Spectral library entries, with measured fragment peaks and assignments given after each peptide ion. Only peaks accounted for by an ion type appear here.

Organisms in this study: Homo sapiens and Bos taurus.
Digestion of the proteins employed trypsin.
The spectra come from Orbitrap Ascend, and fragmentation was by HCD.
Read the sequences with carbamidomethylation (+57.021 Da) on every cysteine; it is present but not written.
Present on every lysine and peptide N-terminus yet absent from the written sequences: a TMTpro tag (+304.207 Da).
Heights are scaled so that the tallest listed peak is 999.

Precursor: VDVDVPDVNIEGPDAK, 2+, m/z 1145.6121
305.210	117 "cleaved tag"
404.281	240 "b1"
451.320	305 "y1"
519.308	360 "b2"
522.353	463 "y2"
618.372	199 "b3"
733.397	913 "b4"
791.452	643 "y5"
832.462	999 "b5"
902.480	91 "y6-18"
920.481	370 "y6"
1033.556	92 "y7"
1044.546	349 "b7"
1137.109	382 "parent-17^2+"
1246.707	178 "y9"
1370.722	196 "b10"
1458.762	961 "y11"
1499.788	293 "b11"
1557.835	296 "y12"
1672.856	160 "y13"
1768.861	142 "b14"
1771.953	125 "y14"
Assignment confidence: 99%

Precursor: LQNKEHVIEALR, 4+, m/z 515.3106
175.118	322 "y1"
288.200	101 "y2"
305.209	287 "cleaved tag"
359.237	202 "y3"
418.294	178 "b1"
419.253	122 "y7^2+"
453.602	867 "b6^3+"
486.622	295 "b7^3+"
488.279	289 "y4"
510.799	195 "parent-18^4+"
546.346	203 "b2"
546.847	226 "b4^2+"
601.358	955 "y5"
611.364	999 "b5^2+"
679.889	146 "b6^2+"
700.429	472 "y6"
837.482	214 "y7"
Assignment confidence: 99%